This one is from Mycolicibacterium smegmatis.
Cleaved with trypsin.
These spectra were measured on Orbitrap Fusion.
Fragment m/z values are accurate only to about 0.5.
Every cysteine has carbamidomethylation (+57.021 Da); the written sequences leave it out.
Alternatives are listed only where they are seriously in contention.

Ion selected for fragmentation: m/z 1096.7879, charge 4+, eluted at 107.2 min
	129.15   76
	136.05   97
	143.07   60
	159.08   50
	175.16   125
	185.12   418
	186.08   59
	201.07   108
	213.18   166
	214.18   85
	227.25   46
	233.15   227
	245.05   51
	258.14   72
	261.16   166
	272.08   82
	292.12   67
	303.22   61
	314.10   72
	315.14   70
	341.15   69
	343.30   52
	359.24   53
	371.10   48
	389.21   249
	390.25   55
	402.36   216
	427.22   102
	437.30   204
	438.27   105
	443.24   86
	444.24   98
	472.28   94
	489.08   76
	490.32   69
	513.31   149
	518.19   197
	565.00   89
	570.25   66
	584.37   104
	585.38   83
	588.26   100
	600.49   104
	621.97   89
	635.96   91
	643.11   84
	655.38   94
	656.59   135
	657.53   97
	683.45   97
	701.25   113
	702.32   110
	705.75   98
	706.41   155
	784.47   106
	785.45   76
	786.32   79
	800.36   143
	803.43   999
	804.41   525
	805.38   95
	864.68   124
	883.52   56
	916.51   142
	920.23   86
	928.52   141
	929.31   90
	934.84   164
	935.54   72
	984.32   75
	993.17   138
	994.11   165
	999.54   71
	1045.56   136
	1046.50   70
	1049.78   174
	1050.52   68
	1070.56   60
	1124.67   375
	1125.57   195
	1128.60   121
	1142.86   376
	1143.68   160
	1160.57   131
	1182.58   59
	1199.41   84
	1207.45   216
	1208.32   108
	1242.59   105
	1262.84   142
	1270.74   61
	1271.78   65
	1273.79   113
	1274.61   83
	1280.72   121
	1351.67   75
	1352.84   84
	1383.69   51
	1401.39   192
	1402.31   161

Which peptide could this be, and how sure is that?
IVDDEEVKAELAAAEPYQEWLEQGLFHLDELPPGDYVR
Posterior probability: 99%

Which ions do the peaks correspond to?
136.05 -> imm Y, 159.08 -> imm W, 175.16 -> y1, 185.12 -> a2, 213.18 -> b2, 402.36 -> y7^2, 437.30 -> y3, 443.24 -> b4, 565.00 -> b10^2, 701.25 -> b6, 706.41 -> y6, 786.32 -> y7-NH3, 800.36 -> b7, 803.43 -> y7, 804.41 -> y7 isotope, 864.68 -> y15^2, 916.51 -> y8, 928.52 -> b8, 993.17 -> y17^2, 999.54 -> b9, 1045.56 -> y9, 1046.50 -> y9 isotope, 1049.78 -> y18^2, 1128.60 -> b10, 1142.86 -> y19^2, 1160.57 -> y10, 1207.45 -> y20^2, 1273.79 -> y11, 1274.61 -> y11 isotope, 1352.84 -> y22^2, 1383.69 -> b13, 1401.39 -> y23^2

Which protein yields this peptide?
Ferredoxin-dependent glutamate synthase 1 (MSMEG_6459, A0R684), residues 432 to 469 (not unique: other genes encoding it, 1).

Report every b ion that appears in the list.
b2, b4, b6, b7, b8, b9, b10 and b13.

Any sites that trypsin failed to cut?
The peptide has 1, after K8.